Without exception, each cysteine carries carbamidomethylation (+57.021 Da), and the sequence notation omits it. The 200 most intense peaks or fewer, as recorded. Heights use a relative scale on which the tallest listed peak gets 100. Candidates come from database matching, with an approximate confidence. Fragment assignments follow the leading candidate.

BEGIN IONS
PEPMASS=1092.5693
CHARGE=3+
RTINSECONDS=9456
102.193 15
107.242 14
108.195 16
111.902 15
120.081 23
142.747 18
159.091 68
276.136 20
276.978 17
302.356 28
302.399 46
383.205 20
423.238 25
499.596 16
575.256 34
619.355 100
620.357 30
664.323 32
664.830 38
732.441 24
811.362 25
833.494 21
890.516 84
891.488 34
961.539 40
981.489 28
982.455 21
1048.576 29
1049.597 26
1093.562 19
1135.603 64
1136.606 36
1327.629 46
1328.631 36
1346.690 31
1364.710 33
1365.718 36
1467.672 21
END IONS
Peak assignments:
ion	m/z
immonium F	120.08
immonium W	159.09
int. FQ	276.14
y3	423.24
b5-H2O	575.26
y5	619.36
y5 M+1	620.36
y6	732.44
b7	811.36
y7	833.49
y8	890.52
y9	961.54
b9	981.49
y10	1048.58
y10 M+1	1049.60
y11	1135.60
y11 M+1	1136.61
b12	1327.63
b12 M+1	1328.63
y14-H2O	1346.69
y14	1364.71
y14 M+1	1365.72
Peptide: NPFSFFAGIFQAWITALGTASSAGTLPVTFR
Confidence: fairly high, 90%
Mods: none; Theoretical neutral mass: 3274.6815 Da; Matched intensity: 70%; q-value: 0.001; Precursor neutral mass: 3274.686 Da; Order taken from the database: N1-A7, G8-I9, F10-A12, W13-L17, G18-A20, P27-V28, T29-R31

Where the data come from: Species in the dataset: Mus musculus and Rattus norvegicus. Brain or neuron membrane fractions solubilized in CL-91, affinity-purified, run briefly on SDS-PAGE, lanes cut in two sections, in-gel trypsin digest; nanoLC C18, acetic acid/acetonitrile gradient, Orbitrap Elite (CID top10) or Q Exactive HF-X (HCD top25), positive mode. Recorded for this sample: material: brain membrane fraction; treatment: none (input membranes); method: Q Exactive HF-X, HCD top25. Proteins were subjected to digestion with trypsin. Fragmentation technique: HCD.